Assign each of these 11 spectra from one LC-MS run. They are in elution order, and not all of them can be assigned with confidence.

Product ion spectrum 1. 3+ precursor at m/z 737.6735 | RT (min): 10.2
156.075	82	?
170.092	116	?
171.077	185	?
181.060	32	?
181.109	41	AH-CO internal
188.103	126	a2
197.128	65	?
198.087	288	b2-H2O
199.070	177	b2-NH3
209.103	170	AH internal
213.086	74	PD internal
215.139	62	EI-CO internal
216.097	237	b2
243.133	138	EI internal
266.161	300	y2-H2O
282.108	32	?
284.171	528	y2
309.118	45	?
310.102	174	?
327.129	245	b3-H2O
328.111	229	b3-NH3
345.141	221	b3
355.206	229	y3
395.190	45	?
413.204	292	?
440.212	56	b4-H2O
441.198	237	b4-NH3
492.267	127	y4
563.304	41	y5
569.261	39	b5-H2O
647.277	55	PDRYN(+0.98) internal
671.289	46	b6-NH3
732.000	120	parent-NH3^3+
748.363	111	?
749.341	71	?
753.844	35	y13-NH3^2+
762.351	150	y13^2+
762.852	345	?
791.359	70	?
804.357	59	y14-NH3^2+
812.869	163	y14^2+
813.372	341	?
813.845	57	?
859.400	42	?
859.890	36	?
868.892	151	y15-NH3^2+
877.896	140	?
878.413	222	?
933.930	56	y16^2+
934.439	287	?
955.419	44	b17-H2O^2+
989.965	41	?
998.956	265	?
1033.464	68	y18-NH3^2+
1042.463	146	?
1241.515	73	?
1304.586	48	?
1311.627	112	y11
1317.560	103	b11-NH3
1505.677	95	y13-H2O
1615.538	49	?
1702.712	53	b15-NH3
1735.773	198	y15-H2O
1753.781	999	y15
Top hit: QSEIETPDRYN(+0.98)EGQAHAHK (75%); alternatively QSEIETPDRYNEGQ(+0.98)AHAHK (20%)
Same sequence; the site is what is uncertain.

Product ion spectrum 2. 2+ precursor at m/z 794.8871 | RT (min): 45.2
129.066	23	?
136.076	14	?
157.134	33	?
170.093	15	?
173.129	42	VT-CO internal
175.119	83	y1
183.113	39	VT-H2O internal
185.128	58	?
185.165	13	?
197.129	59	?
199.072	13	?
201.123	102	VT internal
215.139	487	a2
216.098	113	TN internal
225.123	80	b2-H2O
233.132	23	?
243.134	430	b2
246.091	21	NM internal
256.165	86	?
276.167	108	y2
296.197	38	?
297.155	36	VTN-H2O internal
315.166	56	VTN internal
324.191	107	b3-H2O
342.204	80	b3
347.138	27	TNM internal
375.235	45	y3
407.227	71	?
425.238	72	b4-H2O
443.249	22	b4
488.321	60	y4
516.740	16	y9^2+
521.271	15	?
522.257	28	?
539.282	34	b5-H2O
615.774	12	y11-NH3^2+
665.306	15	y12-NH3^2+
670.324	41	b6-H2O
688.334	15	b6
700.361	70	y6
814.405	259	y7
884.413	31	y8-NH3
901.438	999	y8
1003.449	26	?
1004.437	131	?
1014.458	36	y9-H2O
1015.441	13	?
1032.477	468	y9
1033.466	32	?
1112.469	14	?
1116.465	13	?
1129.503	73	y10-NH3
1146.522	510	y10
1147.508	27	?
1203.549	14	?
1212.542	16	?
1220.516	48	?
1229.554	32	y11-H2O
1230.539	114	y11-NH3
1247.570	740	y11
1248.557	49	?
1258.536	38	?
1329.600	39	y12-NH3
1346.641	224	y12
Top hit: EIVTNMSNN(-17.03)DLVTR (60%); alternatively EIVTNMSN(-17.03)NDLVTR (10%)
Same sequence; the site is what is uncertain.

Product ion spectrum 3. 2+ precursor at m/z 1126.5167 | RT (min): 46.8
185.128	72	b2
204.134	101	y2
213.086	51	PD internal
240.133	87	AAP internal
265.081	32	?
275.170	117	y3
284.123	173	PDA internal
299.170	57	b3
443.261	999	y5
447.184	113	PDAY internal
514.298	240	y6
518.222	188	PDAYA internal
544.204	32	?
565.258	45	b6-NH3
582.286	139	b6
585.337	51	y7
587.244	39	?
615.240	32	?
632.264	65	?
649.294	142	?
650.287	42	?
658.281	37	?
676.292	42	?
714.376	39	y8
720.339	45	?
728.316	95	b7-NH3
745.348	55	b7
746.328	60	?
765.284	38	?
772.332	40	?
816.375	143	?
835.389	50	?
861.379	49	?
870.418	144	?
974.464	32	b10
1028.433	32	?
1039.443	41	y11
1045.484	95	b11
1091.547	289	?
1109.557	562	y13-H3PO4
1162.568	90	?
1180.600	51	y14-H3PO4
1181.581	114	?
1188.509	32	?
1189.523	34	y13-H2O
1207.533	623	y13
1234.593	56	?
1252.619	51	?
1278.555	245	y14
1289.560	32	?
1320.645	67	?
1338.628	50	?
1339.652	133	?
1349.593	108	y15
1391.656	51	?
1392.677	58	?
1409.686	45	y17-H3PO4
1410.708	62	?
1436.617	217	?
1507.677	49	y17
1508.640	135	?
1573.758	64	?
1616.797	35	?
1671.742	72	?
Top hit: IANPDAYASAAPAASS(+79.97)EAAPAAGK (60%); alternatively IANPDAYASAAPAAS(+79.97)SEAAPAAGK (35%)
Same sequence; the site is what is uncertain.

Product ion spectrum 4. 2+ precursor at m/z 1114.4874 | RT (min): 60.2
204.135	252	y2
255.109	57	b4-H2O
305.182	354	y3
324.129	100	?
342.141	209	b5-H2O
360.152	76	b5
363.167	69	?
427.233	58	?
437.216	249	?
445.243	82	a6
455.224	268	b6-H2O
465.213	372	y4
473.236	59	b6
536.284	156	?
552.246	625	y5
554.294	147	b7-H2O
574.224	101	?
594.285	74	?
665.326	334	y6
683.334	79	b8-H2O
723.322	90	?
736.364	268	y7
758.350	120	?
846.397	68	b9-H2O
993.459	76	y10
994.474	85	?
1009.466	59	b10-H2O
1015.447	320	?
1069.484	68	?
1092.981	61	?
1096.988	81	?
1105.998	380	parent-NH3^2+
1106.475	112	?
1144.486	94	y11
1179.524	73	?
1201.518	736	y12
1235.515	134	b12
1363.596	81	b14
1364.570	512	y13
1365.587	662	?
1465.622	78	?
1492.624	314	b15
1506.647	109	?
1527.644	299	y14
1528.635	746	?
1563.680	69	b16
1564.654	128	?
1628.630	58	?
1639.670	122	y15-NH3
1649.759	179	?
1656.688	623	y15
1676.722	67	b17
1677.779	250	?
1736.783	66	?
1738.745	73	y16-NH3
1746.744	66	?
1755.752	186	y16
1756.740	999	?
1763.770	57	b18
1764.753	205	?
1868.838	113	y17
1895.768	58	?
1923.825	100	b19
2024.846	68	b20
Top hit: GGTGSIVEYYGEGAEALSC(+57.02)TGK with a sodium ion in place of a proton (+21.982 Da); the site is not settled (90%)

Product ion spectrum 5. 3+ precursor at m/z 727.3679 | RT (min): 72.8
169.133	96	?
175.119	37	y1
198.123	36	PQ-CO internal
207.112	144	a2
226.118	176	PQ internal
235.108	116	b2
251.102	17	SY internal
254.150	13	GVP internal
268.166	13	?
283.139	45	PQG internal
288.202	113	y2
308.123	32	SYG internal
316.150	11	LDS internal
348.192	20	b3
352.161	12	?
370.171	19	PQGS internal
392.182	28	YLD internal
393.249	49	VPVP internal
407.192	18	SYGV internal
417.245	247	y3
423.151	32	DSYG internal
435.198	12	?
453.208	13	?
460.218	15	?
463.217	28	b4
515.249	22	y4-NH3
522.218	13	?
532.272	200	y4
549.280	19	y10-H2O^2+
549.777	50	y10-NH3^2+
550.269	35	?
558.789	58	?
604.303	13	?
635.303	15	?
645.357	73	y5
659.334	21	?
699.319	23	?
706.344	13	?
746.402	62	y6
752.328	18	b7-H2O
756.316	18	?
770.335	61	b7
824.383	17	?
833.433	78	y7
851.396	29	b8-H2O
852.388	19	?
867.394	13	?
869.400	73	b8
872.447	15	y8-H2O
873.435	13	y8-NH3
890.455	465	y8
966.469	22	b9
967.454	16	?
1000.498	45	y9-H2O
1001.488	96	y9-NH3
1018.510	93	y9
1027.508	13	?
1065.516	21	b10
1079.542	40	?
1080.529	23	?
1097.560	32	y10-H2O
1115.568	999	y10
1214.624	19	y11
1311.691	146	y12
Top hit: AYLDSYGVPVPQGSTLN(+0.98)ELR (99%)
Residues whose order the peaks leave open: A1-Y2, S5-G7

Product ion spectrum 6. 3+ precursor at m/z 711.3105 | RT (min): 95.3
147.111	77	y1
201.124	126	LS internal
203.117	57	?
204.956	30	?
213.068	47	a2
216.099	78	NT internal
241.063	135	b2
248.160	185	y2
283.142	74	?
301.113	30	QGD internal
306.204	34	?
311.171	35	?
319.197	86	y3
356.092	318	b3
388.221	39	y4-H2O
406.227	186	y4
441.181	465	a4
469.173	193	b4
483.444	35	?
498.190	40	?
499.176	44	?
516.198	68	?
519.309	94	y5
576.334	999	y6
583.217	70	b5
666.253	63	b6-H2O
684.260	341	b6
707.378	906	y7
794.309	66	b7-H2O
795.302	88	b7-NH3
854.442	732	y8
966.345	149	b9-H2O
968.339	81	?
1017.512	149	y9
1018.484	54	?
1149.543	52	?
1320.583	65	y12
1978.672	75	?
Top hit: C(+39.99)PDINTQGDMYFMGLSATK (75%)

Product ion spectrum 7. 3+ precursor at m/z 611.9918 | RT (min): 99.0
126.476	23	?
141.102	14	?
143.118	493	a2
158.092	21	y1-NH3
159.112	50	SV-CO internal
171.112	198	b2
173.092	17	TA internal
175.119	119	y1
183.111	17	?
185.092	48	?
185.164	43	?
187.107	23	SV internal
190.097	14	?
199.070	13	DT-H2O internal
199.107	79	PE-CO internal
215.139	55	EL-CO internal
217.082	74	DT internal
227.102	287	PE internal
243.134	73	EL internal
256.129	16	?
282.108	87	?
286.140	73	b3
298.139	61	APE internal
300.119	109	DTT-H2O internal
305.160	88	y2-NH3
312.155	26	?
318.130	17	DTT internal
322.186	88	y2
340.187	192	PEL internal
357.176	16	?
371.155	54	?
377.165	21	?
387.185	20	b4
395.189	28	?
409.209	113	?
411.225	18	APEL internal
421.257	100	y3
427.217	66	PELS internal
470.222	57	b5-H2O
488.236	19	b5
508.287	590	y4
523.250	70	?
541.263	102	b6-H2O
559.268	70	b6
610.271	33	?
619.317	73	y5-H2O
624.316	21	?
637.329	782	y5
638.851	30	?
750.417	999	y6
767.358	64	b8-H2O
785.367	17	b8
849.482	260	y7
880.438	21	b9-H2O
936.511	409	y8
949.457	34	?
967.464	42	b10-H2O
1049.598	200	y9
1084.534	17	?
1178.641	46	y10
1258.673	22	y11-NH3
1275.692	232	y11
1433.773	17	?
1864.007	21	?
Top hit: GLDTTAPELSVIESVFR (99%)
Residues whose order the peaks leave open: G1-L2

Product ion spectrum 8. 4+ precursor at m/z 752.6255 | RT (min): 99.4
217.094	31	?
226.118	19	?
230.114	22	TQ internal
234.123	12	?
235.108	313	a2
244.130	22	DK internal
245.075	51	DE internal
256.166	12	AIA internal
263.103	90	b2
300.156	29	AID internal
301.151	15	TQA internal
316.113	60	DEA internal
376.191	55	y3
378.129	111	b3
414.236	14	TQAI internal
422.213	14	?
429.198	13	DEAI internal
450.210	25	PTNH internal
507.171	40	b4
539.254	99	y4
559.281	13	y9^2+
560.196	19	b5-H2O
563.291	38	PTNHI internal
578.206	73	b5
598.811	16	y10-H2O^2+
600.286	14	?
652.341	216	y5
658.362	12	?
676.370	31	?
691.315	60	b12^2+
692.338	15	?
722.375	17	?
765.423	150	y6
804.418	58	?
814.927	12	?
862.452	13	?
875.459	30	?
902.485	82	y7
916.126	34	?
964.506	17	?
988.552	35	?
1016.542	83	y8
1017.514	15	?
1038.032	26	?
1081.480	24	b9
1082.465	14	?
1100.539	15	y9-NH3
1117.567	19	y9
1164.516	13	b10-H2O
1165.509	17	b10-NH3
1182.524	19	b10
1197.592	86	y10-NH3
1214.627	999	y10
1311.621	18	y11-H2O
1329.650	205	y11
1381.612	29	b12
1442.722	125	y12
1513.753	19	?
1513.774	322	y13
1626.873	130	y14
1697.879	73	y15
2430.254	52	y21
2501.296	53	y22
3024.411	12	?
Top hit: N(+0.98)FDEAIDKFTQAIALDPTNHILYSNR (98%)
Residues whose order the peaks leave open: N1-F2, I6-F9, S24-R26

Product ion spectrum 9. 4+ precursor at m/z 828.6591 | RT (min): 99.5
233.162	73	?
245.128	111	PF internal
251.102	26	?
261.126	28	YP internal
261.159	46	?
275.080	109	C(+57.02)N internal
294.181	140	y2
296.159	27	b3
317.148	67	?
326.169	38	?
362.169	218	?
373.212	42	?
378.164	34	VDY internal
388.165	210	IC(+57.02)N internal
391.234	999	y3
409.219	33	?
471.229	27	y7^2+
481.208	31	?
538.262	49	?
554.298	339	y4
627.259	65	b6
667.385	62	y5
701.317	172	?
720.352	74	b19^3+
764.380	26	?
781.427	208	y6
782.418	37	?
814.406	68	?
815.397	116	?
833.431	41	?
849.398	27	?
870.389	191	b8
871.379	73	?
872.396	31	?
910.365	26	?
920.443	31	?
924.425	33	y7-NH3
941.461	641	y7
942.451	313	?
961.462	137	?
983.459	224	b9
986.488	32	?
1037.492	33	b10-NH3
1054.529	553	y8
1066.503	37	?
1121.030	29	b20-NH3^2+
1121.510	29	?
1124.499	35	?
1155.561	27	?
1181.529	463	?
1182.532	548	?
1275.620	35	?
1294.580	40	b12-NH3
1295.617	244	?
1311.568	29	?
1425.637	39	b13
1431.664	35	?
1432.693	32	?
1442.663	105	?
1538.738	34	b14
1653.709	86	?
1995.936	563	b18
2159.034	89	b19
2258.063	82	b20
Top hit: (-18.01)-ELASDEKDLAEQNIDKVDYVIC(+57.02)NLYPFK (70%)

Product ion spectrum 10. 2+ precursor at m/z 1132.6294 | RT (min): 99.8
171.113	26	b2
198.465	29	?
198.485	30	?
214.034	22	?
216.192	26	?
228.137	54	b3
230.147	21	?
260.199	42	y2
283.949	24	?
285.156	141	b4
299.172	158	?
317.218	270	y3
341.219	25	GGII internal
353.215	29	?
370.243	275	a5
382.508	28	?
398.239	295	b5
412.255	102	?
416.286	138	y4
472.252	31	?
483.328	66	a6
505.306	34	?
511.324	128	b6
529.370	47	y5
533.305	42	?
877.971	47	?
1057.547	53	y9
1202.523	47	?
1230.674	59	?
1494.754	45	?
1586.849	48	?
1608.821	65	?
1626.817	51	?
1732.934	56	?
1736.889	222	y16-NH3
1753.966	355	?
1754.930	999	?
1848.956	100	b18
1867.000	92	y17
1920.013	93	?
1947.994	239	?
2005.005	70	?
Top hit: AVGGIIPANSTLIFETELVGIK + a sodium ion in place of a proton (+21.982 Da) (site open) (40%)

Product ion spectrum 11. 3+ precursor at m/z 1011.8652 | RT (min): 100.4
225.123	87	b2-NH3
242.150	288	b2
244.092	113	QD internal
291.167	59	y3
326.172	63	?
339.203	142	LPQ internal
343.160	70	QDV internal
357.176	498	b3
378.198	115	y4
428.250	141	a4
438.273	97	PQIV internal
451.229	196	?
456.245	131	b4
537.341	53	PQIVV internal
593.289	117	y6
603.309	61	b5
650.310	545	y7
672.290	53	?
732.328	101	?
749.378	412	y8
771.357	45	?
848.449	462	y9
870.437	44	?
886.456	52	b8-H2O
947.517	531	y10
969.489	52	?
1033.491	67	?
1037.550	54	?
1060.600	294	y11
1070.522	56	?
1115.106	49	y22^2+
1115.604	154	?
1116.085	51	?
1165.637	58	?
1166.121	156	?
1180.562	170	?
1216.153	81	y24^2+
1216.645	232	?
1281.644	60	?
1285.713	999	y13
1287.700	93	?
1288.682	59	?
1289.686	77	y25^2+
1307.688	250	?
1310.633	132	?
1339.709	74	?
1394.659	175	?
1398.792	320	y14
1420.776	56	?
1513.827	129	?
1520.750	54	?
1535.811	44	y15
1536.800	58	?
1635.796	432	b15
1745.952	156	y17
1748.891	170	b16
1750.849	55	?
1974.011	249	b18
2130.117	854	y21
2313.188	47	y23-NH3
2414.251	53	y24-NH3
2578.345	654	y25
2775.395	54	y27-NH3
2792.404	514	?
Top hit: LQDVFTTVGVNNPIDLPQIVVVGSQSSGK, carrying a sodium ion in place of a proton (+21.982 Da) at an undetermined site (90%)

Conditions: Species of origin: Sordaria macrospora. The sample: strain: R19027 (wild type); genotype: wild type; genome: PRJNA391581; material: mycelium; time: 7 days; medium: BMM liquid medium; method: trypsin digestion, pH 8. The protease used was trypsin.